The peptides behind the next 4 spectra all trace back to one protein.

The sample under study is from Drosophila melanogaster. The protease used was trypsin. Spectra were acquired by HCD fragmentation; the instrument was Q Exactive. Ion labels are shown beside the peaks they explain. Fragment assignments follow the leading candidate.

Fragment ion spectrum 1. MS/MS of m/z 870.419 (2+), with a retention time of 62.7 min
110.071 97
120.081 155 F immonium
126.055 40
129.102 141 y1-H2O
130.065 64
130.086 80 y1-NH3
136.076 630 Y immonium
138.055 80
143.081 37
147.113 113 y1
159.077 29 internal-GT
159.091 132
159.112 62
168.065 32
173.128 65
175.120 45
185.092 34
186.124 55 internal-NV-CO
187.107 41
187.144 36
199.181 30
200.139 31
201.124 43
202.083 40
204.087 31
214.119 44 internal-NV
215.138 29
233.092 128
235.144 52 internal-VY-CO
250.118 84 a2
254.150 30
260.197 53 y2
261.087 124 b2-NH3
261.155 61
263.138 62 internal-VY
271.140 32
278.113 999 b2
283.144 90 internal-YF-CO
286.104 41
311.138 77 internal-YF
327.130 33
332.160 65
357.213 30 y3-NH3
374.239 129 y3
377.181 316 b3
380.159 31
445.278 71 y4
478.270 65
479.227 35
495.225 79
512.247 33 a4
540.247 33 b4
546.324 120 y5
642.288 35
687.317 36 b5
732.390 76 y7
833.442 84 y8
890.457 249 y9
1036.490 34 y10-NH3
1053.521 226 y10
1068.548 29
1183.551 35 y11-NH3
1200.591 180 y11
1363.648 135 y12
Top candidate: YNVYFYGTGETANIK
Match probability: 99%
Other contenders: none close

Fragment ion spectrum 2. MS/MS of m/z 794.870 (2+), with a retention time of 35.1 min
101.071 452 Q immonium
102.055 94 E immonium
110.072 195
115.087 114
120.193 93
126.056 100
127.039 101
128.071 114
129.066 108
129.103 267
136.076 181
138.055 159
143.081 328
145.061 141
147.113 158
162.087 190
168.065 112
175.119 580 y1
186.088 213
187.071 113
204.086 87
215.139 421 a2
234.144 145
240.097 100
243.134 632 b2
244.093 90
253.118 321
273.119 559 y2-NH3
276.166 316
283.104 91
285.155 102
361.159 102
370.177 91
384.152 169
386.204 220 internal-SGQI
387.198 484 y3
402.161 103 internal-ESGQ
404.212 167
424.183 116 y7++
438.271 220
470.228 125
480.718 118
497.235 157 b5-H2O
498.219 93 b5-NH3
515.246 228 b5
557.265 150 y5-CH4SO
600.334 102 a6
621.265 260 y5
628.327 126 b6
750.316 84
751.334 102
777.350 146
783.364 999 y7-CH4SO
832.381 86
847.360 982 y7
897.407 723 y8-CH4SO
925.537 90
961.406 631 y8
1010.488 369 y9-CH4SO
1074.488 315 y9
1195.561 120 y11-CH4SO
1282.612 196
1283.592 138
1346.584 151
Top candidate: LESGQINPESM[Oxidation]PDR
Match probability: 99%
Other contenders: none close

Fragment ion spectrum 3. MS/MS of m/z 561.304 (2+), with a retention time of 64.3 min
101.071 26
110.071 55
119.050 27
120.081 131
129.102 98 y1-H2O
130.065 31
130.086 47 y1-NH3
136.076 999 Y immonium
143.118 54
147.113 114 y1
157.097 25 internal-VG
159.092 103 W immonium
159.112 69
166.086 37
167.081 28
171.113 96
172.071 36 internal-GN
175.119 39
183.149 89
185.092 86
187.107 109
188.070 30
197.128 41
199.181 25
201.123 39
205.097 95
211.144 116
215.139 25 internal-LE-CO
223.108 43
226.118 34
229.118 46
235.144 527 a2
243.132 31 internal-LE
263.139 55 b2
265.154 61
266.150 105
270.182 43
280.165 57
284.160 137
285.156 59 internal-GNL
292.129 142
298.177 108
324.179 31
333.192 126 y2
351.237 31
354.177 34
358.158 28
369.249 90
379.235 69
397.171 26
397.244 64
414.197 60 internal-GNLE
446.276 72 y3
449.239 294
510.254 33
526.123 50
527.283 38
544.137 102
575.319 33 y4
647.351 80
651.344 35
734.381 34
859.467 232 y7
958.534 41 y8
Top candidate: YVGNLELWK
Match probability: 99%
Other contenders: none close

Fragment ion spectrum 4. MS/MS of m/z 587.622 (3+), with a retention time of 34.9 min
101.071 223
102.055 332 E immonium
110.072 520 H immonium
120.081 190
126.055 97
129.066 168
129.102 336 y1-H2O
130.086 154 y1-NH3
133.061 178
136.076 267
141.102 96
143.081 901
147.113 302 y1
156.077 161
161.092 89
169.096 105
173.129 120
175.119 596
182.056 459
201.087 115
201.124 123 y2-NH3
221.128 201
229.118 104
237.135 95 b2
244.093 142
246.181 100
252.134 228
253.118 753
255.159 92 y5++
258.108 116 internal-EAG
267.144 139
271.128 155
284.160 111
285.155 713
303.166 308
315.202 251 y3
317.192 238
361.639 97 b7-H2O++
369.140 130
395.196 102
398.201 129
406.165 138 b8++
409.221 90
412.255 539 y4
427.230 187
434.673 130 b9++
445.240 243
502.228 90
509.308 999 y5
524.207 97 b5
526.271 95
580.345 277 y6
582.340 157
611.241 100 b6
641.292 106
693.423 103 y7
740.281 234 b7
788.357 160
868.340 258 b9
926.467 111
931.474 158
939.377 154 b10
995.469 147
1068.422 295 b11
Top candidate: HVDGDSEAGAELAPPPAK
Match probability: 99%
Other contenders: none close

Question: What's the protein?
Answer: JIL-1 anchoring and stabilizing protein, isoform A (Jasper, Q9VAA9).

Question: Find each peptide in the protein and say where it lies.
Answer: YNVYFYGTGETANIK (39-53), HVDGDSEAGAELAPPPAK (155-172), LESGQINPESMPDR (275-288), YVGNLELWK (377-385).

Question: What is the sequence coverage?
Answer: 56 of the 475 residues, or 12%.